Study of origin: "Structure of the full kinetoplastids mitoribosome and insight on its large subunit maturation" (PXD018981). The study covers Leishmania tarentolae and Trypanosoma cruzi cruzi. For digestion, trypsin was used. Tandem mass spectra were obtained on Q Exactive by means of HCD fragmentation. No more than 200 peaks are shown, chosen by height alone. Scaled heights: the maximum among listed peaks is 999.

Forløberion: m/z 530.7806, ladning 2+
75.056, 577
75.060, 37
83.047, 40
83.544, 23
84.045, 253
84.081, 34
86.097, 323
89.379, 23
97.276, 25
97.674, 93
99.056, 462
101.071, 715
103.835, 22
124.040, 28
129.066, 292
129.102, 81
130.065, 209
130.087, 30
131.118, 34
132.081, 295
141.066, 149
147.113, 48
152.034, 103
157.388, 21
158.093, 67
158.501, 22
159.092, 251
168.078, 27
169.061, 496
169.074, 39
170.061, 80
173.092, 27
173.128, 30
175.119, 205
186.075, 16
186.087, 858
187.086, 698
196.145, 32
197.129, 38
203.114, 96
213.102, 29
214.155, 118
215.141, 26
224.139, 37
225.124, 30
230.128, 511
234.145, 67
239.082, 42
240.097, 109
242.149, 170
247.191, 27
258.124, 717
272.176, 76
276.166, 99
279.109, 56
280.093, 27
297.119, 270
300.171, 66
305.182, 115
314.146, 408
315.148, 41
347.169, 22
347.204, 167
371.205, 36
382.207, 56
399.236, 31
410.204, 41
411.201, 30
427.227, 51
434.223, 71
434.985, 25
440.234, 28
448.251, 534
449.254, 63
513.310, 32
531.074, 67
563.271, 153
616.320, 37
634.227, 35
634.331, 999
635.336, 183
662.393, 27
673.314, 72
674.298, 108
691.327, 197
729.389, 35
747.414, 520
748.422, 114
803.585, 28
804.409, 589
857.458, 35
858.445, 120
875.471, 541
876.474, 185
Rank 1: GQQLWTATR - very strong, 99%
Mods: none
Monoisotopic mass: 1059.5461 Da
Backbone bonds with an ion: 7 of 8
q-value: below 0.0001
Neutral mass: 1059.547 Da
Fragment annotation: {"84.045": "Imm-Q-NH3", "86.097": "Imm-L/I", "101.071": "Imm-Q", "158.093": "a2", "159.092": "Imm-W", "168.078": "b2-H2O", "169.061": "b2-NH3", "173.092": "int. TA", "175.119": "y1", "186.087": "b2", "214.155": "int. QL-CO", "242.149": "int. QL", "272.176": "int. LW-CO", "276.166": "y2", "297.119": "b3-NH3", "300.171": "int. LW", "314.146": "b3", "315.148": "b3 M+1", "347.204": "y3", "399.236": "a4", "410.204": "b4-NH3", "427.227": "b4", "448.251": "y4", "449.254": "y4 M+1", "616.320": "y5-H2O", "634.331": "y5", "635.336": "y5 M+1", "747.414": "y6", "748.422": "y6 M+1", "857.458": "y7-H2O", "858.445": "y7-NH3", "875.471": "y7", "876.474": "y7 M+1"}
Probable co-eluting peptide: AWLQEEASK [z=2] - y1 147.113, y2 234.145, b2 258.124, y3 305.182, b3 371.205, y4 434.223, y5 563.271, y6 691.327, y7 804.409